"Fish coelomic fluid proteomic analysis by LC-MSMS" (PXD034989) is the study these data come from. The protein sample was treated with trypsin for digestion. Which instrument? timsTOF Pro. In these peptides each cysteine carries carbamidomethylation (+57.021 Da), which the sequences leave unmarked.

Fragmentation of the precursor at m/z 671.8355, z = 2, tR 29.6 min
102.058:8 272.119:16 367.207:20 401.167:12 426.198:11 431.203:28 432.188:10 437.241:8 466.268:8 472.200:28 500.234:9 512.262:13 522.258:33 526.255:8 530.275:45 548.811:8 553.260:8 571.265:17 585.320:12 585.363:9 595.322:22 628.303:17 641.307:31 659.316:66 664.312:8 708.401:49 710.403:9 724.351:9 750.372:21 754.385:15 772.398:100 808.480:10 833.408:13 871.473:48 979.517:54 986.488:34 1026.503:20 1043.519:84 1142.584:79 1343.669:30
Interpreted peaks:
431.203: y3 +HM(ox)K
530.275: y4 +V
659.316: y5 +E
772.398: y6 +I
871.473: y7 +V
986.488: y8 +D
1043.519: y9 +G
522.258: y9^2
1142.584: y10 +V
472.200: b5
571.265: b6 +V
367.207: y3-CH4SO
512.262: y4-H2O
641.307: y5-H2O
708.401: y6-CH4SO
754.385: y6-H2O
979.517: y9-CH4SO
1026.503: y9-NH3
553.260: b6-H2O
401.167: int EVGD
First choice: AEVGDVIEVHM(ox)K
Confidence in the match: 99%
Modified residues: oxidation on M11; Chemical formula: C57H95N15O20S; Theoretical neutral mass: 1341.6599 Da; Precursor neutral mass: 1341.656 Da; Order not fixed by the main ion series: A1-E2, H10-K12